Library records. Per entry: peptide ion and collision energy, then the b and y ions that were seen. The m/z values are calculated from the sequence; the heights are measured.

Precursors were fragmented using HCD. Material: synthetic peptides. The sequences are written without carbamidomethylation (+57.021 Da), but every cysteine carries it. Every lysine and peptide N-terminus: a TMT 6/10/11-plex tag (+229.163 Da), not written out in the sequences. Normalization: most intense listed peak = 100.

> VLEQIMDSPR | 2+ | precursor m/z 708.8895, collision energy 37
175.12	25	y1
272.17	17	y2
329.24	45	b1
359.20	100	y3
442.32	19	b2
474.23	3	y4
571.37	28	b3
605.27	5	y5
699.42	41	b4
812.51	28	b5
846.41	13	y7
943.55	9	b6
975.46	13	y8
1058.58	47	b7
1088.54	33	y9
1145.61	8	b8

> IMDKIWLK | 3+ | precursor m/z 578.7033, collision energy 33
343.25	19	b1
376.28	18	y1
473.79	11	b4++
474.29	9	b2
489.36	13	y2
530.34	29	b5++
573.39	100	y5++
589.32	46	b3
623.38	16	b6++
630.91	8	y6++
675.44	17	y3
679.92	13	b7++
696.43	27	y7++

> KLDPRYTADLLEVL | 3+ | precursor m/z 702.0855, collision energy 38
132.10	11	y1
231.17	14	y2
294.22	2	b1++
350.76	2	b2++
408.27	60	b3++
587.43	5	b1
700.51	2	b2
759.94	33	b9++
815.54	100	b3
873.02	10	b11++
937.54	11	b12++
1289.71	2	y11